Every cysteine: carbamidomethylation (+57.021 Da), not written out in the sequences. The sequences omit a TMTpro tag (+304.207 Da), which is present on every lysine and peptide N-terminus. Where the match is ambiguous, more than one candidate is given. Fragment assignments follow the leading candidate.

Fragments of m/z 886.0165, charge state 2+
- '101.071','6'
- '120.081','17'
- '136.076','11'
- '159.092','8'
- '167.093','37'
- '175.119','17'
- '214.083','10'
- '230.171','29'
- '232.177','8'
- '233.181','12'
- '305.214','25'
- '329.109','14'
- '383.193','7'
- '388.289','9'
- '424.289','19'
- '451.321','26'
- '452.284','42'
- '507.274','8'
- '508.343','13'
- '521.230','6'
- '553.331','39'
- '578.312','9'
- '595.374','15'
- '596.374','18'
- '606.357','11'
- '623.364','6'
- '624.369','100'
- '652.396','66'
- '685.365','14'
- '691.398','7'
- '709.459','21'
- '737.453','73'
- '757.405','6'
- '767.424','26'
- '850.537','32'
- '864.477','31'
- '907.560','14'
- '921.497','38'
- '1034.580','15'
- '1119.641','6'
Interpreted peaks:
* 120.081 = Imm-F
* 305.214 = tag ion
* 383.193 = internal IGPN[Deamidated]
* 424.289 = a1
* 451.321 = y1
* 452.284 = b1
* 508.343 = y2
* 553.331 = b2
* 595.374 = y3
* 596.374 = a3
* 606.357 = b3-H2O
* 624.369 = b3
* 652.396 = y4
* 709.459 = a4
* 737.453 = b4
* 767.424 = y5
* 850.537 = b5
* 864.477 = y6
* 907.560 = b6
* 921.497 = y7
* 1034.580 = y8
* 1119.641 = b8
Leading candidate: FTAIIGPN[Deamidated]GSGK, 0.99
PTMs: deamidation on N8
Molecular formula: C68[13C]14H133N15[15N]4O23
Calculated mass: 1770.0173 Da
Mass error: +0.7 ppm
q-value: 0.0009
From protein: Structural maintenance of chromosomes protein 1A (SMC1A, Q14683)
Location: 27-38
Precursor neutral mass: 1770.018 Da
Residues whose order the peaks leave open: none

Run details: Source organism: Homo sapiens. Cleavage enzyme: trypsin. Measured on Q Exactive (HCD).